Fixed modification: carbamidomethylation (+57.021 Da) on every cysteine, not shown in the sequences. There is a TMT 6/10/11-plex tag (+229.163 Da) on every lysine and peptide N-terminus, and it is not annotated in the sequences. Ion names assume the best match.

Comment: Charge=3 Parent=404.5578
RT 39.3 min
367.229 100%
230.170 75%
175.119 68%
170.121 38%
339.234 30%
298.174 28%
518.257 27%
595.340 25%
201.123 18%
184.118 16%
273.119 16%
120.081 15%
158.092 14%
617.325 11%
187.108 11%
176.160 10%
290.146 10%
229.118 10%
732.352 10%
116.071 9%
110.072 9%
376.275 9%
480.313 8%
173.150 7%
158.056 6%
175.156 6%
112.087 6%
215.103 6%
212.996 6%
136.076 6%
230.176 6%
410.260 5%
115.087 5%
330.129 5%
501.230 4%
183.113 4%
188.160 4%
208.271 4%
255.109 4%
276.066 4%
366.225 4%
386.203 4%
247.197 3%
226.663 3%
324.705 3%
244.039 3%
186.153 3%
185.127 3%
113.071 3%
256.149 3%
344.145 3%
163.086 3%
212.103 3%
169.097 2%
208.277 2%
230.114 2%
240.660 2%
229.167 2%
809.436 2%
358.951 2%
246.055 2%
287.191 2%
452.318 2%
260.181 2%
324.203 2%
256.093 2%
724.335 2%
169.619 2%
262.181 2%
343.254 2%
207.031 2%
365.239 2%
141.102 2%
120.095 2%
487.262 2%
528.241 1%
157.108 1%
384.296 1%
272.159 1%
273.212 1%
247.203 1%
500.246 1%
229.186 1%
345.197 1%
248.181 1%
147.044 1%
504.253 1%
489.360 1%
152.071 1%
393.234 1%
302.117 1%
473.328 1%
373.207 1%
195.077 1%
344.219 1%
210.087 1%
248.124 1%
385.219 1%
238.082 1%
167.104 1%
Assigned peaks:
y1 175.119
y2 290.146
y4 518.257
y5 617.325
y6 732.352
b1 367.229
b1 2+ 184.118
b2 480.313
b2 2+ 240.660
b3 595.340
b3 2+ 298.174
b5 809.436
y1-H2O 157.108
y1-NH3 158.092
y2-NH3 273.119
y3-H2O 385.219
y3-NH3 386.203
y4-H2O 500.246
y4-NH3 501.230
a1 339.234
a2 452.318
DV-CO internal 187.108
LD-CO internal 201.123
DV internal 215.103
LD internal 229.118
DVD internal 330.129
DLD internal 344.145
imm. H 110.072
imm. R-NH3 112.087
cleaved tag 230.170
Possible peptides: {"HLDVDLDR": 0.99}
PTMs: only the fixed ones
Calculated monoisotopic mass: 1210.6509 Da
Share of listed intensity explained: 68%
Bonds covered: 7 of 7
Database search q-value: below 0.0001
Source protein: Brefeldin A-inhibited guanine nucleotide-exchange protein 2 (ARFGEF2, Q9Y6D5)
Protein's organism: Homo sapiens
Order not shown by the fragments: none

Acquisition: The biological source of the sample is Homo sapiens. Recorded for this sample: run type: fraction series; material: cells; fraction: 2. The digestion used trypsin. MS instrument: Q Exactive HF | fragmentation: HCD.